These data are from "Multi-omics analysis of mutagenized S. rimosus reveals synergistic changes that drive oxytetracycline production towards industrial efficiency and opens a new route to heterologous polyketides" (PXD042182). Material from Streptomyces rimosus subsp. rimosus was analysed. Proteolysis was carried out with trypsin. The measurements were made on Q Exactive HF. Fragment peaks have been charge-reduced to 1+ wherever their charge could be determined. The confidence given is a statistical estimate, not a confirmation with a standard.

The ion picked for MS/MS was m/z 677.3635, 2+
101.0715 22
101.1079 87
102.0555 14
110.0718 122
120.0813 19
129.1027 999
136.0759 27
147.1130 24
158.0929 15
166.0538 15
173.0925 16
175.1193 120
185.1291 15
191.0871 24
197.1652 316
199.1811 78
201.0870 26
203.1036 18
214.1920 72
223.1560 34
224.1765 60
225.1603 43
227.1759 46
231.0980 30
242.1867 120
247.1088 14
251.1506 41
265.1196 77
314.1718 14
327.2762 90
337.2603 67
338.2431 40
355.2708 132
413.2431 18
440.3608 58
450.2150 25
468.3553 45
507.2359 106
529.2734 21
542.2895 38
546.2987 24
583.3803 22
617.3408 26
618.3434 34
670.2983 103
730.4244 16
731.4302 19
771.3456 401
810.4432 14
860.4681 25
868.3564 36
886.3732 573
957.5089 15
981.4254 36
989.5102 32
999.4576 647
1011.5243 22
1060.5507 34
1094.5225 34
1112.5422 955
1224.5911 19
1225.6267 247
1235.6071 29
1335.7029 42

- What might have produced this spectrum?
  KIIIDTYGGMSR, 99%

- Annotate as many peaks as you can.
  175.1193 [y1+], 450.2150 [y4+], 507.2359 [y5+], 670.2983 [y6+], 771.3456 [y7+], 886.3732 [y8+], 999.4576 [y9+], 1112.5422 [y10+], 1225.6267 [y11+], 242.1867 [b2+], 355.2708 [b3+], 468.3553 [b4+], 583.3803 [b5+], 158.0929 [y1-NH3+], 868.3564 [y8-H2O+], 1094.5225 [y10-H2O+], 224.1765 [b2-H2O+], 225.1603 [b2-NH3+], 337.2603 [b3-H2O+], 338.2431 [b3-NH3+], 101.1079 [a1+], 214.1920 [a2+], 327.2762 [a3+], 440.3608 [a4+], 199.1811 [int(II-CO)], 227.1759 [int(II)], 247.1088 [int(TY-H2O)], 265.1196 [int(TY)], 136.0759 [Imm-Y]

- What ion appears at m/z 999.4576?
  The peak at m/z 999.4576 is assigned to y9+, which represents the last 9 residues (IDTYGGMSR), charge 1+.